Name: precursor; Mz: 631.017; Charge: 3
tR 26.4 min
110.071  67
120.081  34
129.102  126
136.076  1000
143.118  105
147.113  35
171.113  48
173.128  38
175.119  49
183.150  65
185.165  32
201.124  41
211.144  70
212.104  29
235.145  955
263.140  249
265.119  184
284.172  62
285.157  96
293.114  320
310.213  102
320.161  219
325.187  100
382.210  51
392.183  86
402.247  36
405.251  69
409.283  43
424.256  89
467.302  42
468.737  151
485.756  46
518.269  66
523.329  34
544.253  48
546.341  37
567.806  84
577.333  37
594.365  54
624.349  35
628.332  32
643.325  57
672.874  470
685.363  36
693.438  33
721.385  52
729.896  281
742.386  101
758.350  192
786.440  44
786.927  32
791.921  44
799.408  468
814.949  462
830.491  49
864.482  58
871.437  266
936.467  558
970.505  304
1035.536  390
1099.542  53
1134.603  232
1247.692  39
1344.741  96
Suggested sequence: YVGINPIVVHGGGPEINR
P(correct): 99%
Runners-up: none in contention
PTMs: none
Cleavages seen: 14 of 17
Source protein: Acetylglutamate kinase (argB, Q6M154)
Location: 52-69
Organism: Methanococcus maripaludis
Order not shown by the fragments: G13-E15, I16-N17
Annotated peaks: 110.07 imm(H); 136.08 imm(Y); 143.12 internal GI-28; 171.11 internal GI; 175.12 y1; 183.15 internal PI-28; 211.14 internal PI; 212.10 internal NP; 235.15 a2; 263.14 b2; 285.16 internal GIN; 310.21 internal PIV; 320.16 b3; 325.19 internal INP; 382.21 internal GINP; 402.25 y3; 409.28 internal PIVV; 424.26 internal NPIV; 468.74 y9^2; 518.27 y10^2; 546.34 internal PIVVH; 567.81 y11^2; 624.35 y12^2; 672.87 y13^2; 685.36 y6; 721.39 y14-17^2; 729.90 y14^2; 742.39 y7; 786.44 y15^2; 799.41 y8; 814.95 y16^2; 864.48 y17^2; 936.47 y9; 1035.54 y10; 1134.60 y11; 1247.69 y12; 1344.74 y13
Probable co-eluting peptide: YEVLDVMEHK/2 at m/z 631.81, with 147.11 y1; 284.17 y2; 293.11 b2; 392.18 b3; 544.25 y4; 643.33 y5; 758.35 y6; 871.44 y7; 970.51 y8; 1099.54 y9

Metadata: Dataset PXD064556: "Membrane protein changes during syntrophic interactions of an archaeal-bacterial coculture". Species in the dataset: Nitratidesulfovibrio vulgaris str. Hildenborough and Methanococcus maripaludis S2. Conditions of this sample: treatment: monoculture; material: whole cells; medium: CCMA medium, anaerobic, 37 °C; time: stationary phase. Proteins were proteolysed with trypsin. Tandem mass spectra were obtained on Orbitrap Exploris 480 by means of HCD fragmentation.